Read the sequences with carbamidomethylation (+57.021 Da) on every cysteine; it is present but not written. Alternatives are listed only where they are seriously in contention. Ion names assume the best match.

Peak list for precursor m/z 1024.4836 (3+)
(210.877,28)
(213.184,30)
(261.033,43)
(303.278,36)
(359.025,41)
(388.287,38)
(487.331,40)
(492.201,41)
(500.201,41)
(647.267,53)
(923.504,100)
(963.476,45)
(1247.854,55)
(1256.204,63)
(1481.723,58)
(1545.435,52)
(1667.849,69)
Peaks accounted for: 923.504 (y7), 1667.849 (y14), 1481.723 (y12), 487.331 (y4)
Potential peptides:
1. ATNCWGNMENLISVETNDVSWYNILK, 0.60
Measured neutral mass: 3070.429 Da

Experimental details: For digestion, trypsin was used. The experiment used HCD for fragmentation.